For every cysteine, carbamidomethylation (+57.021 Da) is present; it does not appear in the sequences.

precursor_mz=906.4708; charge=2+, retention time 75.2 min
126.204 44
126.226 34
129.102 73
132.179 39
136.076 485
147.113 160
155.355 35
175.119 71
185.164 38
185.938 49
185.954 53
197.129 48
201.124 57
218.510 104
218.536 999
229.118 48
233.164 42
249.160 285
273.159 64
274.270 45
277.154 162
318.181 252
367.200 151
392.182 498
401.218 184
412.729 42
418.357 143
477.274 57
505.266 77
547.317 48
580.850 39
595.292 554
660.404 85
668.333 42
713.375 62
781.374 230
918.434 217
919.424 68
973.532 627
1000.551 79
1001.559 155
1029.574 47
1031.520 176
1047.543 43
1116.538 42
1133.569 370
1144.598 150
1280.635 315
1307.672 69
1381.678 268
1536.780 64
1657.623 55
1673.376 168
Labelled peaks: 129.102 (y1-H2O) | 136.076 (immonium Y) | 147.113 (y1) | 249.160 (a2) | 277.154 (b2) | 367.200 (y3) | 392.182 (b3) | 477.274 (a4) | 505.266 (b4) | 595.292 (y5) | 668.333 (b5) | 781.374 (y6) | 918.434 (y7) | 1031.520 (y8) | 1144.598 (y9) | 1307.672 (y10)
Candidate: YLDLYLIHWPMGYK - 0.90
PTMs: none
Formula: C90H126N18O20S
Calculated mass: 1810.9116 Da
Backbone bonds with an ion: 10 of 13
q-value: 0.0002
From protein: Aldo-keto reductase 1B (Ar1, M9PF61)
Protein positions: 139-152
Organism: Drosophila melanogaster
Measured neutral mass: 1810.927 Da

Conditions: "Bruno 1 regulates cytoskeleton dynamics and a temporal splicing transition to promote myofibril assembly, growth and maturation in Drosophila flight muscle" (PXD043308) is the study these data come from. The analysed material came from Drosophila melanogaster. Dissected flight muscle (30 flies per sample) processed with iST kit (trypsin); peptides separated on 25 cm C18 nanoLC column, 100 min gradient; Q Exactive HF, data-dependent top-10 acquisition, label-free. Experimental condition: material: flight muscle. Proteolytic enzyme: trypsin. The instrument in this experiment was Q Exactive HF; ions were fragmented by HCD.